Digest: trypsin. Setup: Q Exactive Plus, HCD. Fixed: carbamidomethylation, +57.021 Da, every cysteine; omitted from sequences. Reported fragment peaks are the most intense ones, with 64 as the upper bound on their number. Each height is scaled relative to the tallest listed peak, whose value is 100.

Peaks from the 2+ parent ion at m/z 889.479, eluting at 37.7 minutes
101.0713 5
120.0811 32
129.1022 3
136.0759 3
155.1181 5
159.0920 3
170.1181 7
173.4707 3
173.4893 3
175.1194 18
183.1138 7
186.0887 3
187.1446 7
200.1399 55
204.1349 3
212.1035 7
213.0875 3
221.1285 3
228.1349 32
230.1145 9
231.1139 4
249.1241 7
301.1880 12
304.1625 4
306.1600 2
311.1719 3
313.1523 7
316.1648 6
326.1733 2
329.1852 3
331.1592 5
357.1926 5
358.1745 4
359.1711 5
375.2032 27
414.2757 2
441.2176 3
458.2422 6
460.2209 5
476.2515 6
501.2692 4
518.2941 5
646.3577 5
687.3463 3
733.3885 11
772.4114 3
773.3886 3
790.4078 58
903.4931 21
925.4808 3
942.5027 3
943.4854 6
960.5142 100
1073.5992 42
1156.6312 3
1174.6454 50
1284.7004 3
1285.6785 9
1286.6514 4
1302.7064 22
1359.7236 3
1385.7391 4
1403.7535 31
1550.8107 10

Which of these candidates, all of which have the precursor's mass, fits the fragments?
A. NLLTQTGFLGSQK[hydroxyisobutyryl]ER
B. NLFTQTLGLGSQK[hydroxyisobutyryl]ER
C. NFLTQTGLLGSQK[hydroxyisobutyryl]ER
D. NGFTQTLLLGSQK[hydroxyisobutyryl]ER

B
b and y ion matches: 9 for A, 16 for B, 13 for C and 7 for D.

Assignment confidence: good
Assigned peaks: 101.0713 Q immonium, 120.0811 F immonium, 175.1194 y1, 200.1399 a2, 212.1035 internal TQ-H2O, 221.1285 internal FT-CO, 228.1349 b2, 230.1145 internal TQ, 231.1139 internal FT-H2O, 249.1241 internal FT, 304.1625 y2, 357.1926 b3-H2O, 358.1745 b3-NH3, 375.2032 b3, 458.2422 b4-H2O, 476.2515 b4, 501.2692 y3-NH3, 518.2941 y3, 646.3577 y4, 687.3463 b6-H2O, 733.3885 y5, 773.3886 y6-NH3, 790.4078 y6, 903.4931 y7, 942.5027 y8-H2O, 943.4854 y8-NH3, 960.5142 y8, 1073.5992 y9, 1156.6312 y10-H2O, 1174.6454 y10, 1284.7004 y11-H2O, 1285.6785 y11-NH3, 1302.7064 y11, 1385.7391 y12-H2O, 1403.7535 y12, 1550.8107 y13